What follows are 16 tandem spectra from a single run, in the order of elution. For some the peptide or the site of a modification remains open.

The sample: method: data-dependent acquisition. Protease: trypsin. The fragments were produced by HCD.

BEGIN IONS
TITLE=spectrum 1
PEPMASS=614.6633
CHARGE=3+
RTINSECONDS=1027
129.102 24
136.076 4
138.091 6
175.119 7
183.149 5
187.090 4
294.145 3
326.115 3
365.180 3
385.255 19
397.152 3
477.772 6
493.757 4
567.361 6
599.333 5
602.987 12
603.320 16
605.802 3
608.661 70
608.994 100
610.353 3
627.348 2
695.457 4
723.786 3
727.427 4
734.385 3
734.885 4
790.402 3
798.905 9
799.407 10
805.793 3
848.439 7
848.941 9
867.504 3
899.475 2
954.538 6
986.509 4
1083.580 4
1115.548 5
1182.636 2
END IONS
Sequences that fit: no confident match

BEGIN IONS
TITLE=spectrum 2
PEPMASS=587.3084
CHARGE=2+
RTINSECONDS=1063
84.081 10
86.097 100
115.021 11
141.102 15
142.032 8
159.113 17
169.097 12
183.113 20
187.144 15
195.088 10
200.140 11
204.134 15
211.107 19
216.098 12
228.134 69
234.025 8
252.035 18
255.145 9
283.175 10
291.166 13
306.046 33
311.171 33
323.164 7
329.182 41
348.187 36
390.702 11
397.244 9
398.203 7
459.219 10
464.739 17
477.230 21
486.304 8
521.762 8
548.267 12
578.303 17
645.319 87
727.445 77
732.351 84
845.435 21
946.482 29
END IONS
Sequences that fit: unknown

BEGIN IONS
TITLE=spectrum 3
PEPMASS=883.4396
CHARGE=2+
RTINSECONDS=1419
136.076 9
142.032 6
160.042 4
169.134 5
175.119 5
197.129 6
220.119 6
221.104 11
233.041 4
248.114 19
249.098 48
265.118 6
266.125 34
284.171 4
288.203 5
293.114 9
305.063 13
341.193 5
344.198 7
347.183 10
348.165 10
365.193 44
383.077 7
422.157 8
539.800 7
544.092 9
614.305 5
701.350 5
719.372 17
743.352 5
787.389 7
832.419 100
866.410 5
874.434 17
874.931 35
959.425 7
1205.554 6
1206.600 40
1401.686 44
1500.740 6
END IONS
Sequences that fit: {"QHVPVFVSDE[+57.0215]MVGHK": "doubtful", "QHVPVFVSDEM[+57.0215]VGHK": "doubtful", "QHVPVFVSD[+57.0215]EMVGHK": "doubtful", "QHVPVFVSDEMVGH[+57.0215]K": "doubtful"}
Matched peaks, assuming the first: y2 = 284.171, y3 = 341.193, y8 = 959.425, y10 = 1205.554, y12 = 1401.686, y12^2 = 701.350, y13 = 1500.740, b2 = 266.125, b3 = 365.193, b2-H2O = 248.114, b2-NH3 = 249.098, b3-H2O = 347.183, b3-NH3 = 348.165, precursor-H2O^2 = 874.434, precursor-NH3^2 = 874.931, VP-CO internal = 169.134, VP internal = 197.129, PVF internal = 344.198

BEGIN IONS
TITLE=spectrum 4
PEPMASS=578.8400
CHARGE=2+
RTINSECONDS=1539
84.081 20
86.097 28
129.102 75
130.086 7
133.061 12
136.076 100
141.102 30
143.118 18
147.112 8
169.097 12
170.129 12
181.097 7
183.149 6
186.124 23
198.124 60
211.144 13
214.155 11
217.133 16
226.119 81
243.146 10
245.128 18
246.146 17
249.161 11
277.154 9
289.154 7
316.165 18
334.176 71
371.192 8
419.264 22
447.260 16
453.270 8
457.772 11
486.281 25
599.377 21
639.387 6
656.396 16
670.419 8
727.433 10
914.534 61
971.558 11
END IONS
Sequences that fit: {"GK[+57.0215]PFAPLLEK": "doubtful", "[+57.0215]-GKPFAPLLEK": "doubtful"}
Matched peaks, assuming the first: y1 = 147.112, y5 = 599.377, y6 = 670.419, y8 = 914.534, y8^2 = 457.772, b2 = 243.146, y1-H2O = 129.102, y1-NH3 = 130.086, b2-NH3 = 226.119, PFA internal = 316.165, PLLE internal = 453.270, PFAPLL internal = 639.387, K-NH3 immonium = 84.081, L/I immonium = 86.097

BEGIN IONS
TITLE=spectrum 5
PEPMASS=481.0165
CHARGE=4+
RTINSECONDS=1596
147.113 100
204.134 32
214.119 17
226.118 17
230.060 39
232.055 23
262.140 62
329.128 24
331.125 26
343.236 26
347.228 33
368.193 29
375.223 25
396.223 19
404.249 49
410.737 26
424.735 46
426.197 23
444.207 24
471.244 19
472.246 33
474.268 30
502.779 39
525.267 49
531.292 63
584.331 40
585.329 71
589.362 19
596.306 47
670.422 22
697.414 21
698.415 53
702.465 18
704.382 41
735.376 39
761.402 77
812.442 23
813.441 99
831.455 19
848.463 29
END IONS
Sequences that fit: unidentified

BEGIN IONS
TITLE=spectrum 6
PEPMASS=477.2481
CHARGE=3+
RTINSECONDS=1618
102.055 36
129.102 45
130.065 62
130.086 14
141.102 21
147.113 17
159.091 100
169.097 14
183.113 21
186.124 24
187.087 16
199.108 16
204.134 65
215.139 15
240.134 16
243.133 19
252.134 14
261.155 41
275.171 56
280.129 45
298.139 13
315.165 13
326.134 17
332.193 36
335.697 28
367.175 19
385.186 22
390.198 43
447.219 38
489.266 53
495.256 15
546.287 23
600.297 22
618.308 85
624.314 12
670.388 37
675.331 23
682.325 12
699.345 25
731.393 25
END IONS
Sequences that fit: {"[+57.0215]-EKPTWLEVDAGK": "tentative", "EK[+57.0215]PTWLEVDAGK": "doubtful", "E[+57.0215]KPTWLEVDAGK": "doubtful"}
Matched peaks, assuming the first: y1 = 147.113, y2 = 204.134, y3 = 275.171, y4 = 390.198, y5 = 489.266, y6 = 618.308, y7 = 731.393, b2 = 315.165, b5 = 699.345, y1-H2O = 129.102, y1-NH3 = 130.086, y2-H2O = 186.124, y4-NH3^2 = 187.087, y6-H2O = 600.297, b2-NH3 = 298.139, b4-H2O = 495.256, b5-NH3 = 682.325, PT internal = 199.108, LE-CO internal = 215.139, LE internal = 243.133, PTW-H2O internal = 367.175, PTW internal = 385.186, E immonium = 102.055, W immonium = 159.091

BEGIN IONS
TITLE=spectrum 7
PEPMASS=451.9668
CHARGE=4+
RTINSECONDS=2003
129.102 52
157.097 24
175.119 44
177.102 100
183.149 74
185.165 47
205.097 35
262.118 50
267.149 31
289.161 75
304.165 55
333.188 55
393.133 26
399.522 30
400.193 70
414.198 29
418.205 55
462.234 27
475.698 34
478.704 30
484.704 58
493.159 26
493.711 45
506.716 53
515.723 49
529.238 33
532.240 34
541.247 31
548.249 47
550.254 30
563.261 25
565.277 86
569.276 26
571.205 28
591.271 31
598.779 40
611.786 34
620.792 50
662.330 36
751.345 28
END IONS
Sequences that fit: {"VGFFNPIASEKEEGTR with an aluminium ion in place of three protons (+23.958 Da); the site is not settled": "fairly confident"}
Matched peaks: y1 = 175.119, y3 = 333.188, y4 = 462.234, y5 = 591.271, y9^2 = 515.723, y11^2 = 620.792, y11^3 = 414.198, y13^2 = 751.345, y14^3 = 550.254, b2 = 157.097, b3 = 304.165, b5 = 565.277, b6 = 662.330, y9-H2O^2 = 506.716, y10-H2O^2 = 563.261, y11-H2O^2 = 611.786, b5-NH3 = 548.249, a2 = 129.102, GF-CO internal = 177.102, GF internal = 205.097, FN internal = 262.118

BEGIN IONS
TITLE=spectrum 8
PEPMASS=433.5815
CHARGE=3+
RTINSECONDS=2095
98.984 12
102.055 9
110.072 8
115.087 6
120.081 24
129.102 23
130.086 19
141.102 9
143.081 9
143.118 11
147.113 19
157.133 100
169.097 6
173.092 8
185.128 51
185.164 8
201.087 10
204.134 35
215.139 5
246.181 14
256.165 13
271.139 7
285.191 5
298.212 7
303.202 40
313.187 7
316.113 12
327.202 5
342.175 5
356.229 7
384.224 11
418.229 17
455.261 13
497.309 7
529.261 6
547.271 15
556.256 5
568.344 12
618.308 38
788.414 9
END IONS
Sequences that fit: {"AILAAAGIAED[+57.0215]VK": "leaning"}
Matched peaks: y1 = 147.113, y2 = 246.181, y3 = 418.229, y4 = 547.271, y5 = 618.308, y7 = 788.414, b2 = 185.128, b3 = 298.212, b7 = 568.344, y1-H2O = 129.102, y1-NH3 = 130.086, y4-H2O = 529.261, a2 = 157.133, AA-CO internal = 115.087, AA internal = 143.081, AE-CO internal = 173.092, AE internal = 201.087, LAA internal = 256.165, AAAG internal = 271.139, AAGI internal = 313.187, LAAA internal = 327.202, E immonium = 102.055

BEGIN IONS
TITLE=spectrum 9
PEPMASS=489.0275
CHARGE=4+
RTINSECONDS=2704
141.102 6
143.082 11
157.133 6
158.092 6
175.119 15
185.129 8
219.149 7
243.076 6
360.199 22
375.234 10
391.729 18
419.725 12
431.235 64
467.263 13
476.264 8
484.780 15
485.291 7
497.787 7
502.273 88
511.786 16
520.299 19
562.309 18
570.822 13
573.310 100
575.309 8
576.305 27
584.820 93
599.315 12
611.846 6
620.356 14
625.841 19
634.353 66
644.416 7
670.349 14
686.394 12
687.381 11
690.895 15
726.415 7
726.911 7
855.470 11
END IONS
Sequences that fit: {"RAELEAK[+57.0215]LAEVLAAANAR": "fairly confident"}
Modifications: carbamidomethylation on K7 | Chemical formula: C83H145N27O27 | Cleavages seen: 12 of 17
Matched peaks: y1 = 175.119, y3 = 360.199, y4 = 431.235, y5 = 502.273, y6 = 573.310, y7 = 686.394, b5 = 599.315, b6 = 670.349, b7 = 855.470, b8^2 = 484.780, b9^2 = 520.299, b10^2 = 584.820, b11^2 = 634.353, b12^2 = 690.895, b13^2 = 726.415, y1-NH3 = 158.092, b7-NH3^2 = 419.725, b8-NH3^2 = 476.264, b9-NH3^2 = 511.786, b10-NH3^2 = 576.305, b11-NH3^2 = 625.841, AA internal = 143.082, LA-CO internal = 157.133, LA internal = 185.129, b13^2 isotope = 726.911

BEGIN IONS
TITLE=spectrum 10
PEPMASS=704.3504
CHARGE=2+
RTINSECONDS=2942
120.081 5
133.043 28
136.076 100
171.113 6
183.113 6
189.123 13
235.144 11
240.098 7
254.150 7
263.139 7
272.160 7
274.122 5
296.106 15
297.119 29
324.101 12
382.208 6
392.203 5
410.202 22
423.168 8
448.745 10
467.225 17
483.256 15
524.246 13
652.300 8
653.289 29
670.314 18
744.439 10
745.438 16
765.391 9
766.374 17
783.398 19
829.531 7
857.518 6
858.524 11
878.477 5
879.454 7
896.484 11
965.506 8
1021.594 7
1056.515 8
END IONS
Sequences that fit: none found

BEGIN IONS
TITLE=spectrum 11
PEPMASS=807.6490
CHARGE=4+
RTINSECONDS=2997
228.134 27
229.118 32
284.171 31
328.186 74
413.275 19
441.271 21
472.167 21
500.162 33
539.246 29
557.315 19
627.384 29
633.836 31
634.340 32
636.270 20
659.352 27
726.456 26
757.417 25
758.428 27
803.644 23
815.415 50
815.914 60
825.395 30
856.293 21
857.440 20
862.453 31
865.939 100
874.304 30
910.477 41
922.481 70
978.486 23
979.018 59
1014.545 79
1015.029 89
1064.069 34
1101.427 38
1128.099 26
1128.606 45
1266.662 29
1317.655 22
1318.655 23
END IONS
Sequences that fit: {"DAN[-17.0265]DTGSTEVQVALLTAQINHLQGHFAEHK": "doubtful"}
Matched peaks: y2 = 284.171, y7 = 825.395, y11 = 1317.655, y14^2 = 815.415, y15^2 = 865.939, y16^2 = 922.481, y17^2 = 979.018, y18^2 = 1014.545, y19^2 = 1064.069, y20^2 = 1128.099, b5 = 500.162, b9 = 874.304, b11 = 1101.427, y15-NH3^2 = 857.440, b9-H2O = 856.293, a5 = 472.167, VQ internal = 228.134, EV internal = 229.118, y14^2 isotope = 815.914, y20^2 isotope = 1128.606, y11 isotope = 1318.655

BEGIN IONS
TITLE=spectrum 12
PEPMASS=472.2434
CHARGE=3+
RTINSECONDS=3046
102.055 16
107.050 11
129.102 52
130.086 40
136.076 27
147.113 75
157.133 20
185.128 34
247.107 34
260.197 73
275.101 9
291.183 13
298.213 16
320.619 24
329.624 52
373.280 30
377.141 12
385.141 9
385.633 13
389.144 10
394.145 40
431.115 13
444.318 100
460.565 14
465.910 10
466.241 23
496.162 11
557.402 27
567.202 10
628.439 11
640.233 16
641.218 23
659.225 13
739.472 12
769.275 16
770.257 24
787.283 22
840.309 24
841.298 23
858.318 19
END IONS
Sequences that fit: {"QYDINEAIALLK plus an aluminium ion in place of three protons (+23.958 Da), site not determined": "fairly confident"}
Matched peaks: y1 = 147.113, y2 = 260.197, y3 = 373.280, y4 = 444.318, y5 = 557.402, y6 = 628.439, b3 = 431.115, b6 = 787.283, b7 = 858.318, y1-H2O = 129.102, y1-NH3 = 130.086, y7-H2O = 739.472, b2-NH3 = 275.101, b5-H2O = 640.233, b5-NH3 = 641.218, b6-H2O = 769.275, b6-NH3 = 770.257, b7-H2O = 840.309, b7-NH3 = 841.298, precursor-H2O^3 = 466.241, AI-CO internal = 157.133, AI internal = 185.128, IAL internal = 298.213, D[+23.9581]INE internal = 496.162, E immonium = 102.055, Y immonium = 136.076

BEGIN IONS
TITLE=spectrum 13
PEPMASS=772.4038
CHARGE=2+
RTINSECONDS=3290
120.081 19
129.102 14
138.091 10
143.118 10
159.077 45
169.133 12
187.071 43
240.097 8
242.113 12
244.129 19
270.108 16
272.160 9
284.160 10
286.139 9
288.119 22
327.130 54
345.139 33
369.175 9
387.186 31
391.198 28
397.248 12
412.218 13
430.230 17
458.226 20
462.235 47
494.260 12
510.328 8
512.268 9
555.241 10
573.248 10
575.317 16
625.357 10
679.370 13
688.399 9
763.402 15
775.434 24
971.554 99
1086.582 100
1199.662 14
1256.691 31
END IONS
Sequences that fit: {"DATGIDPVSLIAFD[-18.0106]K": "fairly confident"}
Modifications: dehydration on D14 | Chemical formula: C70H110N16O23 | Cleavages seen: 11 of 14
Matched peaks: y2 = 244.129, y3 = 391.198, y4 = 462.235, y5 = 575.317, y6 = 688.399, y7 = 775.434, y9 = 971.554, y10 = 1086.582, y11 = 1199.662, y12 = 1256.691, y13^2 = 679.370, b2 = 187.071, b3 = 288.119, b4 = 345.139, b5 = 458.226, b6 = 573.248, y1-H2O = 129.102, b3-H2O = 270.108, b4-H2O = 327.130, b6-H2O = 555.241, a2 = 159.077, a5 = 430.230, precursor-H2O^2 = 763.402, TGI internal = 272.160, PVS internal = 284.160, GID internal = 286.139, TGID internal = 387.186, PVSLI internal = 510.328, F immonium = 120.081

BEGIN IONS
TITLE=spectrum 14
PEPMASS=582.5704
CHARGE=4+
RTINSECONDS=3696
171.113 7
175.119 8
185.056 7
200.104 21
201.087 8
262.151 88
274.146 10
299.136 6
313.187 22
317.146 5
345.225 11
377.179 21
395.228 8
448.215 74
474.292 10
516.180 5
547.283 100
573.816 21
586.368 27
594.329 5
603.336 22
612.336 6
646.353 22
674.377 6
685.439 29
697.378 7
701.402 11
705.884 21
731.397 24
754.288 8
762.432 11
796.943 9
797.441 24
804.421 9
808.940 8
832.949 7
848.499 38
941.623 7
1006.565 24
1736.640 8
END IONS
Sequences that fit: {"QAIVAEVSEVAK[+57.0215]GALSAVVADSR": "tentative", "QAIVAEVSE[+57.0215]VAKGALSAVVADSR": "doubtful"}
Matched peaks, assuming the first: y1 = 175.119, y2 = 262.151, y3 = 377.179, y4 = 448.215, y5 = 547.283, y5^2 = 274.146, y6 = 646.353, y8 = 804.421, y16^2 = 808.940, b2 = 200.104, b3 = 313.187, b6 = 612.336, b14^2 = 705.884, b15^2 = 762.432, b4-NH3 = 395.228, b6-H2O = 594.329, b16-H2O^2 = 796.943, b17-NH3^2 = 832.949, VA internal = 171.113, AE internal = 201.087

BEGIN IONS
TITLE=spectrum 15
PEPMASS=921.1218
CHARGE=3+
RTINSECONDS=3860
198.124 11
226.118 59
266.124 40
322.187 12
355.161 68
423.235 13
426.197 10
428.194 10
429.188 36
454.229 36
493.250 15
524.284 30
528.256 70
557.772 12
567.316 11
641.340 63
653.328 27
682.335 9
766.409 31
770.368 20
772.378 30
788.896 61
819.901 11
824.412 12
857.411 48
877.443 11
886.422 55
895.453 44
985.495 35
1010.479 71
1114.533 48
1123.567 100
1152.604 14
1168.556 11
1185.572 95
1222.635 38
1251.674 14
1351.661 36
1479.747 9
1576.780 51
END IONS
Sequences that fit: {"[+57.0215]-AHYVLMNVEAPQEVIDELETTFR": "tentative", "AH[+57.0215]YVLMNVEAPQEVIDELETTFR": "doubtful"}
Matched peaks, assuming the first: y2 = 322.187, y3 = 423.235, y4 = 524.284, y5 = 653.328, y6 = 766.409, y7 = 895.453, y8 = 1010.479, y9 = 1123.567, y10 = 1222.635, y11 = 1351.661, y12 = 1479.747, y13 = 1576.780, y13^2 = 788.896, y14^2 = 824.412, b2 = 266.124, b3 = 429.188, b4 = 528.256, b5 = 641.340, b6 = 772.378, b7 = 886.422, b8 = 985.495, b8^2 = 493.250, b9 = 1114.533, b9^2 = 557.772, b10 = 1185.572, b13^2 = 770.368, b14^2 = 819.901, y7-H2O = 877.443, b10-NH3 = 1168.556, PQ-CO internal = 198.124, PQ internal = 226.118, PQE internal = 355.161, EAPQ internal = 426.197, PQEV internal = 454.229, PQEVI internal = 567.316

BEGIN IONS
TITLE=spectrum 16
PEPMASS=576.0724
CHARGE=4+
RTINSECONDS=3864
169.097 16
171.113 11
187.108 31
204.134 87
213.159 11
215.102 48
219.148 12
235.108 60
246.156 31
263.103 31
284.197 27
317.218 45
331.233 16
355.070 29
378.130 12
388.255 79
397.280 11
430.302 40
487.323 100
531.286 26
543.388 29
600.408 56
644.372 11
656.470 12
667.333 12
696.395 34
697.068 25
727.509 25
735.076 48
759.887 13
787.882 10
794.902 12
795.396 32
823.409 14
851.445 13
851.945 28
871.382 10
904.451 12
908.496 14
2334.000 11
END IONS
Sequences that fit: {"VDFDADKLK[+57.0215]ENLEALLVALK": "doubtful", "VDFDADKLKENLE[+57.0215]ALLVALK": "doubtful", "VDFDADKLKE[+57.0215]NLEALLVALK": "doubtful", "VDFDADK[+57.0215]LKENLEALLVALK": "doubtful"}
Matched peaks, assuming the first: y3 = 331.233, y4 = 430.302, y5 = 543.388, y6 = 656.470, y7 = 727.509, y18^3 = 696.395, b2 = 215.102, b13^2 = 787.882, b14^2 = 823.409, a2 = 187.108, LVA internal = 284.197, DFD internal = 378.130, ALLV internal = 397.280